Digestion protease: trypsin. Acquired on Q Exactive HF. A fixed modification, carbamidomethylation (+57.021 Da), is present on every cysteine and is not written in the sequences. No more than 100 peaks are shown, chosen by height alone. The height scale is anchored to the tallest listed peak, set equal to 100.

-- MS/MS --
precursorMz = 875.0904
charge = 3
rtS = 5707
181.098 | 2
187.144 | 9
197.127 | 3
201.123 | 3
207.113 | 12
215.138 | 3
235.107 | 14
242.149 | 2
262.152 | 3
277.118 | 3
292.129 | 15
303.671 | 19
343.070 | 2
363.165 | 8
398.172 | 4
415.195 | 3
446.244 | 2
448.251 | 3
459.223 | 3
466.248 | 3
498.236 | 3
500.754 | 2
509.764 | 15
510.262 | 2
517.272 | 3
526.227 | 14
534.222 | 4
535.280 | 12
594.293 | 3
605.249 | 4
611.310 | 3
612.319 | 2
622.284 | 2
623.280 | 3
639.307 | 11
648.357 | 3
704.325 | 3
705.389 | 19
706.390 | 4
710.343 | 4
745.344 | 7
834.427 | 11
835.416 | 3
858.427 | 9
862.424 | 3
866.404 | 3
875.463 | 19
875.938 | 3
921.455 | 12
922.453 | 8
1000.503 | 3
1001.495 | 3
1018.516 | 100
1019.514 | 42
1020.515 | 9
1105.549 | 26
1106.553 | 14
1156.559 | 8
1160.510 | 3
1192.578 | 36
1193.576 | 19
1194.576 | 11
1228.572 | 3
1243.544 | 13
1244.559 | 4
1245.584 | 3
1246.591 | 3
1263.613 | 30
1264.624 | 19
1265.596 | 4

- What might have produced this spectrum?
  YAYQIASSFETVASSPSEGLSSVSR
Assignment confidence: confident

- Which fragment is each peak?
  y10 1018.516
y10 isotope 1019.514
y12 1192.578
y13 1263.613
y11 1105.549
y12 isotope 1193.576
y13 isotope 1264.624
y7 705.389
internal YQ 292.129
y10^2 509.764
b4 526.227
y11 isotope 1106.553
b2 235.107
b11-18 1243.544
y5 535.280
y9 921.455
a2 207.113
y8 834.427
b5 639.307
y12 2nd isotope 1194.576
y10 2nd isotope 1020.515
internal AYQ 363.165
y9 isotope 922.453
b6 710.343
y7 isotope 706.390
b3 398.172
y13-18 1245.584
b8-18 866.404
y2 262.152
b10 1160.510
internal TV 201.123
y10-18 1000.503
y13-18 isotope 1246.591
y4 448.251
y6 648.357
internal FE 277.118
y5-18 517.272
a4 498.236
y10^2 isotope 510.262
y10-18^2 500.754
b5-17 622.284
internal QI 242.149